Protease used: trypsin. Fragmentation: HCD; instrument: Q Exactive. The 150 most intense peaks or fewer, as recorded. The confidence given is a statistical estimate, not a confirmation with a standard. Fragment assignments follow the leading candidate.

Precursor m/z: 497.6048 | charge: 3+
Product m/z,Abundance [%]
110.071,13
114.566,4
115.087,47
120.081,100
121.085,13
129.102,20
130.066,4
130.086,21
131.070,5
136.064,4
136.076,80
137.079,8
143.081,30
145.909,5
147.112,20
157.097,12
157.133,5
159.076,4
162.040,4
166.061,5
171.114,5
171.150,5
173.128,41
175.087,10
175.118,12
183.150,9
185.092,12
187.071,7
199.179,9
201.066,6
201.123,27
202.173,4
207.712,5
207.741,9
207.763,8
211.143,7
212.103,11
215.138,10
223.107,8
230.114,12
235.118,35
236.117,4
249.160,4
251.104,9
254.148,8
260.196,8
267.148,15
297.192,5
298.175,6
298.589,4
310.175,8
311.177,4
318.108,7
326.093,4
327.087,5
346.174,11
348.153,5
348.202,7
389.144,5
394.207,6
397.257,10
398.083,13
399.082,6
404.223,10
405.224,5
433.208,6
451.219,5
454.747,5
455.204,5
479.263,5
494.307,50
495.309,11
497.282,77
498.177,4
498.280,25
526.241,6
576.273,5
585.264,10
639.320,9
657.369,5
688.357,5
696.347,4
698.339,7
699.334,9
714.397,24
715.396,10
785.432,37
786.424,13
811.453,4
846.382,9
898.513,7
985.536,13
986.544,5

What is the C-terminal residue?
Residue: lysine (K).

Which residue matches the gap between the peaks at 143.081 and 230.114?
The two peaks differ by 87.033; this matches serine (S), residue mass 87.032.

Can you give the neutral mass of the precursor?
By the relation M = (m/z − 1.00728) × 3, M is 1489.793 Da.

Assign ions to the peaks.
147.112  y1 +K
260.196  y2 +L
397.257  y3 +H
494.307  y4 +P
657.369  y5 +Y
714.397  y6 +G
785.432  y7 +A
898.513  y8 +I
985.536  y9 +S
143.081  b2 +AA
230.114  b3 +S
129.102  y1-H2O
130.086  y1-NH3
212.103  b3-H2O
688.357  b7-H2O
115.087  a2
348.202  int. PHL
451.219  int. SLYS
455.204  int. GYPH
110.071  imm(H)
136.076  imm(Y)
137.079  imm(Y) isotope
495.309  y4 isotope
715.396  y6 isotope
986.544  y9 isotope

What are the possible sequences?
#1 AASLYSIAGYPHLK - near certain

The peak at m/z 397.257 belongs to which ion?
m/z 397.257 is labelled y3, which refers to the last 3 residues (HLK), charge 1+.

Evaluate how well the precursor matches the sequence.
Error in ppm: -0.2 (calculated m/z 497.6049).

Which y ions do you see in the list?
y1, y2, y3, y4, y5, y6, y7, y8 and y9.

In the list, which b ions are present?
b2 and b3.